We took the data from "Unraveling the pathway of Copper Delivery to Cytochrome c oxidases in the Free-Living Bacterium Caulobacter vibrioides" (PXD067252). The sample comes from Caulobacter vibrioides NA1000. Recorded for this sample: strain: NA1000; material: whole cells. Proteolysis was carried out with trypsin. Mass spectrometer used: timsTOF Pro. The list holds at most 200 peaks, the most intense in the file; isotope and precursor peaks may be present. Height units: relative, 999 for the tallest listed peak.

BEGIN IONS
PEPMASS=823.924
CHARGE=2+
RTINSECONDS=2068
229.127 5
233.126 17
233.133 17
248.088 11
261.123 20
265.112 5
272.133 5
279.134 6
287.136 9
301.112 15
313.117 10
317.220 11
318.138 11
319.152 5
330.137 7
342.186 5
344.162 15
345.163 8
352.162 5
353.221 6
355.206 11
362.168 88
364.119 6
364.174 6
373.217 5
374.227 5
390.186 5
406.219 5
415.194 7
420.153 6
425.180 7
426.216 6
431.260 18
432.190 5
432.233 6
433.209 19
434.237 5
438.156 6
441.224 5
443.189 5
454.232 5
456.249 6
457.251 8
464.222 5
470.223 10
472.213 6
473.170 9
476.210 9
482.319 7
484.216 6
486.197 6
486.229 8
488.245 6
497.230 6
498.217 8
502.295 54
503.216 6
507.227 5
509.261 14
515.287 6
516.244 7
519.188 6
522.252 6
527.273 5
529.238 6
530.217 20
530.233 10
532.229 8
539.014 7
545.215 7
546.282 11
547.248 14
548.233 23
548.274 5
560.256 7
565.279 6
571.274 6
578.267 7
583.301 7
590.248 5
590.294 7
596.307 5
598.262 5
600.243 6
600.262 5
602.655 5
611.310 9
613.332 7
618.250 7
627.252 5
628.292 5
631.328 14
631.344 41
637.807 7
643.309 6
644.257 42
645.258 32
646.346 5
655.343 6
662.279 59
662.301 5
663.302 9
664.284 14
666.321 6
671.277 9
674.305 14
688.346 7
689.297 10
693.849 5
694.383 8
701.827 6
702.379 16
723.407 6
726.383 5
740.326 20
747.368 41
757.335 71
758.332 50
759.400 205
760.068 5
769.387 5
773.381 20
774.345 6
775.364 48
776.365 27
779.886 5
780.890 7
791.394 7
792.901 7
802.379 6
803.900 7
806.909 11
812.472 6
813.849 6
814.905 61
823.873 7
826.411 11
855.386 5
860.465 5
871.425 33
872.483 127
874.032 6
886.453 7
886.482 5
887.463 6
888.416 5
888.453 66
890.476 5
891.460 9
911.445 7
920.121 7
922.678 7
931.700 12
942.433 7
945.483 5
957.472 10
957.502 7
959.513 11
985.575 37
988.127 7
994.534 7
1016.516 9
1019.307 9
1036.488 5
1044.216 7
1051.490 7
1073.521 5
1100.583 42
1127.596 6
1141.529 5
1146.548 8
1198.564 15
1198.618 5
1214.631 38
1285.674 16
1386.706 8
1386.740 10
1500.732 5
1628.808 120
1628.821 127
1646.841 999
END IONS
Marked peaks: y3 317.220; y5 431.260; y6 502.295; y7 631.344; y8 702.379; y9 759.400; y10 872.483; y11 985.575; y12 1100.583; y13 1214.631; y14 1285.674; y15 1386.706; b2 261.123; b3 362.168; b4 433.209; b5 547.248; b6 662.279; b7 775.364; b8 888.453; b9 945.483; b10 1016.516; b16 1500.732; y7-H2O 613.332; b3-H2O 344.162; b4-H2O 415.194; b5-H2O 529.238; b5-NH3 530.217; b6-H2O 644.257; b8-NH3 871.425; b12-H2O 1198.564; a2 233.126; a7 747.368; parent-H2O^2 814.905; parent 1646.841; int. TAN 287.136; int. AND 301.112; int. NDLI 456.249; b6-H2O iso1 645.258; b7 iso1 776.365
Suggested sequence: PYTANDLIGAEAGGAVK 99%
Mods: none
Theoretical neutral mass: 1645.8312 Da
Matched intensity: 63%
Bonds covered: 13 of 16
Protein: Glycerol-3-phosphate dehydrogenase [NAD(P)+] (gpsA, P58141)
Measured neutral mass: 1645.833 Da